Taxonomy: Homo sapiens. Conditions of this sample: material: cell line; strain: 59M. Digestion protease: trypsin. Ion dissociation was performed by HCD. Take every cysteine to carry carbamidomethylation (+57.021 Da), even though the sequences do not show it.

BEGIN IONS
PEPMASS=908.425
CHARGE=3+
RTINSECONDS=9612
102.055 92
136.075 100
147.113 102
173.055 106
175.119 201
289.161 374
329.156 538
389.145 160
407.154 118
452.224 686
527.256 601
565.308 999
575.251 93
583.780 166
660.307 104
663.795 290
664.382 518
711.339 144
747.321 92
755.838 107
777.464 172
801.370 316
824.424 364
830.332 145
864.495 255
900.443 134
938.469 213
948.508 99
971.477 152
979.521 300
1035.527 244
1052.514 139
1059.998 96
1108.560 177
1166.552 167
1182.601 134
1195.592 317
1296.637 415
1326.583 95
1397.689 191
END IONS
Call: [Carbamyl]-ERPTPSLNNNCTTSEDSLVLYNR, 99%
PTMs: carbamylation on the N-terminus | Formula: C111H179N35O43S | Calculated monoisotopic mass: 2722.2617 Da | Cleavages seen: 20 of 22 | Protein: Bifunctional glutamate/proline--tRNA ligase (EPRS1, P07814) | Taxon: Homo sapiens | Observed mass: 2722.253 Da | Order not fixed by the main ion series: P3-T4, P5-S6
Marked peaks: 102.055: immonium E, 136.075: immonium Y, 173.055: b1, 175.119: y1, 289.161: y2, 329.156: b2, 452.224: y3, 527.256: b4, 565.308: y4, 583.780: b10++, 663.795: b11++, 664.382: y5, 711.339: b6, 755.838: b13-H2O++, 777.464: y6, 824.424: b7, 864.495: y7, 938.469: b8, 979.521: y8, 1052.514: b9, 1108.560: y9, 1166.552: b10, 1195.592: y10, 1296.637: y11, 1326.583: b11, 1397.689: y12